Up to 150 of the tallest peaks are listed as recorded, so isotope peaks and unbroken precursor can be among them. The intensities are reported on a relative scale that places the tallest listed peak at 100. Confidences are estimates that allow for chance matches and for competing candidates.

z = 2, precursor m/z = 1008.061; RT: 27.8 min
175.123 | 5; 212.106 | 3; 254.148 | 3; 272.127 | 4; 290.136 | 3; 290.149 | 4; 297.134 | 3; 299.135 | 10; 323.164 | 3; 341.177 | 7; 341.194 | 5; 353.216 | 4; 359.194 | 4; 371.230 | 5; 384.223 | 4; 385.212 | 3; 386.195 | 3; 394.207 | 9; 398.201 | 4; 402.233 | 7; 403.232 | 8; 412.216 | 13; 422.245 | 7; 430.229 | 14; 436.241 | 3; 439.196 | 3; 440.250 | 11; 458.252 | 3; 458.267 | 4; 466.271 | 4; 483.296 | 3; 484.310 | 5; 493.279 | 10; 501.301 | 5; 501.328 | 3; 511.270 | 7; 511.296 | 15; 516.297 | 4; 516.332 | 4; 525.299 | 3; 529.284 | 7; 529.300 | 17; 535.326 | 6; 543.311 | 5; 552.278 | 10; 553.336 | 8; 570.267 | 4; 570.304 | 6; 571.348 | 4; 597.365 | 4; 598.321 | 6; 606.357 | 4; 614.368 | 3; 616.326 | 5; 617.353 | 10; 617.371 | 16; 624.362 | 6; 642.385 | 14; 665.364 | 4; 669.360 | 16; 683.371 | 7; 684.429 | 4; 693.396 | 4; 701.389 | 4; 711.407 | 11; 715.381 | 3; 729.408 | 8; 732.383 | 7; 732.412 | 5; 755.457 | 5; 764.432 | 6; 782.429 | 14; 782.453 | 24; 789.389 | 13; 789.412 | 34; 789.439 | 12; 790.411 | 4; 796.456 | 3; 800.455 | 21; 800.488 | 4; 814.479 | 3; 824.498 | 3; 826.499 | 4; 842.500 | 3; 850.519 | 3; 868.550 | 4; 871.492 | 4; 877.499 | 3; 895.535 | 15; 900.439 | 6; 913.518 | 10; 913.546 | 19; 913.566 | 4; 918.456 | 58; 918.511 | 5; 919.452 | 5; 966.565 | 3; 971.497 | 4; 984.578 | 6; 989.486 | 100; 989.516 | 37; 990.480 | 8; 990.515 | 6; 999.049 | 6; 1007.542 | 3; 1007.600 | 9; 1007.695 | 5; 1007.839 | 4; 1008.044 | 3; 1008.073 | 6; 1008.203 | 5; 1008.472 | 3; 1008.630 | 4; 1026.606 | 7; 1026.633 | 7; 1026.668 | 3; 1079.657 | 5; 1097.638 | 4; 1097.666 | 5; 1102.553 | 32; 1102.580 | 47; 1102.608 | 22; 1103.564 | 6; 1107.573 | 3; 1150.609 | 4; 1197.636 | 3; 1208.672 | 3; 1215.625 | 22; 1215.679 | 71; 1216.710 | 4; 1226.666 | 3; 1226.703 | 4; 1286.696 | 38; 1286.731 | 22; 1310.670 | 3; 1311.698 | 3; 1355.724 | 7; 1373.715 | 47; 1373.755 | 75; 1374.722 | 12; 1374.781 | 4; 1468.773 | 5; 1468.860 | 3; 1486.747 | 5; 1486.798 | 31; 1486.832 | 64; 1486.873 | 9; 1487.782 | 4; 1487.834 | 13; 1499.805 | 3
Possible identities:
  ASASLVISALIAEGDTLIDR 0.99
Monoisotopic mass: 2014.0946 Da; Share of listed intensity explained: 48%; Cleavages seen: 15 of 19; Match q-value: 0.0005; Precursor neutral mass: 2014.107 Da; Stretches of unproven order: A1-L5
Peak annotations:
  989.486 y9
  1215.679 y11
  918.456 y8
  1373.715 y13
  1102.580 y10
  1286.696 y12
  789.412 y7
  1486.798 y14
  800.455 b9
  913.546 b10
  529.300 b6
  895.535 b10-H2O
  511.296 b6-H2O
  642.385 b7
  782.429 b9-H2O
  430.229 b5
  412.216 b5-H2O
  1374.722 y13+i
  711.407 b8-H2O
  617.353 y5
  299.135 b4-H2O
  403.232 y3
  729.408 b8
  402.233 a5
  1355.724 y13-H2O
  732.383 y6
  1026.633 b11
  624.362 b7-H2O
  900.439 y8-H2O
  999.049 p-H2O^2
  1097.666 b12
  1468.773 y14-H2O
  175.123 y1
  919.452 y8+i
  1079.657 b12-H2O
  371.230 int(ASLV)
  359.194 int(SASL)
  790.411 y7+i
  290.149 y2
  971.497 y9-H2O
  1226.703 b13
  212.106 b3-H2O
  1197.636 y11-H2O
  1499.805 b16
  1208.672 b13-H2O

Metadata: Cleaved with trypsin. Spectra were acquired on Q Exactive HF.